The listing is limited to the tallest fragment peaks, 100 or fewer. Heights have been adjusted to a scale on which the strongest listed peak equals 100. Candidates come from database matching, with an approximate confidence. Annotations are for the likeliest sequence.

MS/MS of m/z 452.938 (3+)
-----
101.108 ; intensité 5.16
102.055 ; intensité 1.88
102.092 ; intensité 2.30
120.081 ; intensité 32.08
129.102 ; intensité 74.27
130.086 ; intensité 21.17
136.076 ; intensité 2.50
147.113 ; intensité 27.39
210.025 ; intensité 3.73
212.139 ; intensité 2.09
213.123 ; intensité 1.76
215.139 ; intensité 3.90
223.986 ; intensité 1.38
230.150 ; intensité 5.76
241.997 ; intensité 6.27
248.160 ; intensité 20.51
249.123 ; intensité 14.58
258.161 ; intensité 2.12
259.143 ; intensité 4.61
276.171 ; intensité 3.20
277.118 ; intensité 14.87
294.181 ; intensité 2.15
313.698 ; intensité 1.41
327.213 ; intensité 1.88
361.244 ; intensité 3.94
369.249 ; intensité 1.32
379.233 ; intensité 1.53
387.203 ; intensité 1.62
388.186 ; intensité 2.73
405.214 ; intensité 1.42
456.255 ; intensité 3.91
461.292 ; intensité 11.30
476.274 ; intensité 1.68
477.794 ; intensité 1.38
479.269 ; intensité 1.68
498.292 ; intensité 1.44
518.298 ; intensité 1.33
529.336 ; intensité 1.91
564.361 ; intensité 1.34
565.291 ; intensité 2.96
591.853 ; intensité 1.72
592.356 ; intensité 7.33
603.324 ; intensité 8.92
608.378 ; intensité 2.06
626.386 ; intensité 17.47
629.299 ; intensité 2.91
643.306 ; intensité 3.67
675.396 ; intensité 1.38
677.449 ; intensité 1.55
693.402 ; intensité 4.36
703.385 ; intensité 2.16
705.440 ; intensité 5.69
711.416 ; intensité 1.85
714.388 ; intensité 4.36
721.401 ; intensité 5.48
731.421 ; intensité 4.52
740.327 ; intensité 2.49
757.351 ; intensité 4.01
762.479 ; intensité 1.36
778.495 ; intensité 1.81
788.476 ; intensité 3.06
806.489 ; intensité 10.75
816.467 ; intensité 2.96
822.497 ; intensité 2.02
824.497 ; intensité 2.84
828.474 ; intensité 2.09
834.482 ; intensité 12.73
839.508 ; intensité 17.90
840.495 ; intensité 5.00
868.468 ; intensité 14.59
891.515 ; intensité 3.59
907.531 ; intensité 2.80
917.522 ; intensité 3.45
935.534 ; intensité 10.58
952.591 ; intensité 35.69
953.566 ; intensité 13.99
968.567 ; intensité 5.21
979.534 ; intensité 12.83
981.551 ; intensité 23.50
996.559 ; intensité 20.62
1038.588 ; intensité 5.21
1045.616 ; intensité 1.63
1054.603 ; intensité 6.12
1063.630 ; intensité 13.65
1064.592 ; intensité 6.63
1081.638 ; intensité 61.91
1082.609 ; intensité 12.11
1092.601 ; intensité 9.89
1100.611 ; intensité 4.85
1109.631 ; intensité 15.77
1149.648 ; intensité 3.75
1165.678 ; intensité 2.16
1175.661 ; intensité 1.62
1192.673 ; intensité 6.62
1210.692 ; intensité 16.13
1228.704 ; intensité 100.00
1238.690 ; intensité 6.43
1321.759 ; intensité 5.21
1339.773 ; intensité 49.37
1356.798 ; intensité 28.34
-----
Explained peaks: 147.113 is y1 +K; 248.160 is y2 +T; 361.244 is y3 +L; 529.336 is y5 +PA; 626.386 is y6 +P; 313.698 is y6++; 839.508 is y8 +GR; 952.591 is y9 +L; 1081.638 is y10 +E; 1228.704 is y11 +F; 276.171 is b2 +KF; 405.214 is b3 +E; 518.298 is b4 +L; 731.421 is b6 +GR; 828.474 is b7 +P; 996.559 is b9 +PA; 1210.692 is b11 +LT; 129.102 is y1-H2O; 130.086 is y1-NH3; 230.150 is y2-H2O; 608.378 is y6-H2O; 1063.630 is y10-H2O; 258.161 is b2-H2O; 259.143 is b2-NH3; 387.203 is b3-H2O; 388.186 is b3-NH3; 714.388 is b6-NH3; 979.534 is b9-NH3; 1192.673 is b11-H2O; 101.108 is a1; 968.567 is a9; 1356.798 is precursor; 215.139 is internal LT; 249.123 is internal FE-CO; 277.118 is internal FE; 327.213 is internal LGR; 379.233 is internal PPAL; 456.255 is internal ELGR; 102.055 is imm(E); 120.081 is imm(F)
Peptide call: KFELGRPPALTK
Estimated confidence: 0.99
PTMs: none | Formula: C63H105N17O16 | Theoretical neutral mass: 1355.7925 Da | Share of listed intensity explained: 64% | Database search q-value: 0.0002 | Organism: Acanthamoeba castellanii | Measured neutral mass: 1355.792 Da | Residues whose order the peaks leave open: G5-R6, P8-A9

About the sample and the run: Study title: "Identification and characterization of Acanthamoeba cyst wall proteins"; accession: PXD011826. The biological material was derived from Acanthamoeba castellanii str. Neff. Experimental condition: strain: Neff; material: purified mature cyst walls. Protein cleavage by trypsin.